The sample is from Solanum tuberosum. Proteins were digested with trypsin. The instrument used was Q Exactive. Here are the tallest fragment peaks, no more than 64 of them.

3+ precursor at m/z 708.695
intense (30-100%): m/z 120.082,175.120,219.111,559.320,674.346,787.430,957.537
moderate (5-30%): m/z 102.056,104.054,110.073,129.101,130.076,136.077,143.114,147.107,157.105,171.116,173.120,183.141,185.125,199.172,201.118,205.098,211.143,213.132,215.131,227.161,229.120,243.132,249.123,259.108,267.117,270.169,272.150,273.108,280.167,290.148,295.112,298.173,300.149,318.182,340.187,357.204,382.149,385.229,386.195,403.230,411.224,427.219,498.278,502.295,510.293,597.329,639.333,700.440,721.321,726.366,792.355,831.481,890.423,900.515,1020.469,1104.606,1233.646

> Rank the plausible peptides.
YMSPIEAVEFGLIDGVIDR
Assignment confidence: 99%

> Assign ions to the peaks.
559.320 = y5, 674.346 = y6, 120.082 = immonium F, 175.120 = y1, 787.430 = y7, 957.537 = y9, 267.117 = a2, 136.077 = immonium Y, 102.056 = immonium E, 403.230 = y3, 411.224 = int PIEA, 340.187 = int PIE, 229.120 = int VE, 211.143 = int PI, 1104.606 = y10, 295.112 = b2, 900.515 = y8, 290.148 = y2, 104.054 = immonium M, 792.355 = b7, 427.219 = int SPIE, 502.295 = y4, 510.293 = int PIEAV, 382.149 = b3, 205.098 = int FG, 1233.646 = y11, 639.333 = int PIEAVE, 1020.469 = b9, 721.321 = b6, 243.132 = int IE, 318.182 = int FGL, 280.167 = y5^2

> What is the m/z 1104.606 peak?
At m/z 1104.606: y10, corresponding to the last 10 residues (FGLIDGVIDR), charge 1+.